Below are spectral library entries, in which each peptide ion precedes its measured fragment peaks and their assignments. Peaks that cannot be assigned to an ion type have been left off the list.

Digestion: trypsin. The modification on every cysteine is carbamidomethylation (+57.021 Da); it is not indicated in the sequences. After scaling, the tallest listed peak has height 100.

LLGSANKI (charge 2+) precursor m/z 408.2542
(84.084, 29) K-NH3 immonium
(132.107, 11) y(1)
(199.183, 100) a(2)
(216.099, 13) internal GSA
(227.177, 18) b(2)
(258.145, 11) y(5)-NH3²⁺
(260.200, 37) y(2)
(273.117, 8) internal SAN
(330.137, 16) internal GSAN
(357.214, 21) y(3)-NH3
(374.240, 21) y(3)
(428.251, 8) y(4)-NH3
(445.283, 11) y(4)
(515.281, 11) y(5)-NH3
(532.309, 13) y(5)
(571.323, 24) y(6)-H2O
(572.305, 29) y(6)-NH3
(589.324, 83) y(6)
(667.385, 8) b(7)-NH3
(684.409, 8) b(7)
(702.396, 18) y(7)
Chance of being right: 0.99

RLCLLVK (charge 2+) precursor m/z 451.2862
(84.082, 34) K-NH3 immonium
(86.098, 45) L/I immonium
(129.118, 11) a(1)
(130.085, 22) y(1)-NH3
(147.116, 66) y(1)
(228.168, 22) y(4)-NH3²⁺
(242.191, 11) a(2)
(246.188, 22) y(2)
(253.162, 11) b(2)-NH3
(270.193, 22) b(2)
(402.215, 22) a(3)
(412.204, 11) b(3)-H2O
(413.201, 11) b(3)-NH3
(430.227, 100) b(3)
(543.310, 89) b(4)
(656.404, 45) b(5)
(727.474, 45) a(6)
(755.456, 45) b(6)
Chance of being right: 0.98

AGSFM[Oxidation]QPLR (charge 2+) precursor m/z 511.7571
(101.075, 20) a(2)
(129.070, 20) b(2)
(158.096, 39) y(1)-NH3
(175.124, 61) y(1)
(198.091, 20) b(3)-H2O
(257.159, 39) y(4)²⁺
(271.170, 20) y(2)-NH3
(288.194, 20) y(2)
(367.252, 20) y(3)-H2O
(368.239, 39) y(3)-NH3
(385.249, 39) y(3)
(496.273, 39) y(4)-NH3
(643.310, 20) y(5)-NH3
(660.357, 100) y(5)
(807.420, 20) y(6)
(830.399, 20) b(8)-H2O
Chance of being right: 0.99